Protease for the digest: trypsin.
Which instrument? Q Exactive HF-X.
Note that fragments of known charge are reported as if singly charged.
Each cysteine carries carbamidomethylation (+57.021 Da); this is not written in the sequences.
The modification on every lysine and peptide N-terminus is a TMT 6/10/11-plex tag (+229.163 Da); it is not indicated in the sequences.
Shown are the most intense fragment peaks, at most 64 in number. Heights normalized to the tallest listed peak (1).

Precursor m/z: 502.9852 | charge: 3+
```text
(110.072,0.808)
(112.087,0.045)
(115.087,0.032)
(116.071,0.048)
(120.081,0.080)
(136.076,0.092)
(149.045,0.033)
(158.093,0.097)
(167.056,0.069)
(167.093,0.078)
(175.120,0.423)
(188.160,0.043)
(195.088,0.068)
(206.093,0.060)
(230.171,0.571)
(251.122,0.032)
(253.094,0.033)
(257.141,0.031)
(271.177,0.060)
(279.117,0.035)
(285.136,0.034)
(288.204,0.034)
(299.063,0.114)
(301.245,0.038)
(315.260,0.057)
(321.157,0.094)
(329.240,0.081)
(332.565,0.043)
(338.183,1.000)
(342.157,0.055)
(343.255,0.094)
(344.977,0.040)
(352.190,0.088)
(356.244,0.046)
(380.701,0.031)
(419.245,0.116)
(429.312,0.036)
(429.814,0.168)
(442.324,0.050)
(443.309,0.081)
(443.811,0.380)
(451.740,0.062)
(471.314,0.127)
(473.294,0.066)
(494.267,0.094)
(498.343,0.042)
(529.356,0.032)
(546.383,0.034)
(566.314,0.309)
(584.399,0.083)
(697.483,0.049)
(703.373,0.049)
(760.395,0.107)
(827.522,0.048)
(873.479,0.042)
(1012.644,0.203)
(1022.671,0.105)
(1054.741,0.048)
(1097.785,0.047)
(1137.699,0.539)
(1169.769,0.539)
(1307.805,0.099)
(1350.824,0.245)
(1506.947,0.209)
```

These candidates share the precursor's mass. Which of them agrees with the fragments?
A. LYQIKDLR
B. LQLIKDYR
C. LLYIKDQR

Answer: B

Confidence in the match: 99%
Interpreted peaks: {"y2": 338.18, "intact tag": 230.17, "b6": 1169.77, "y1": 175.12, "prec": 1506.95, "b2": 471.31, "y1-NH3": 158.09, "b1": 343.26, "y2-NH3": 321.16, "imm Y": 136.08, "b3": 584.40, "a1": 315.26, "b4": 697.48, "b5": 1054.74, "imm R-NH3": 112.09}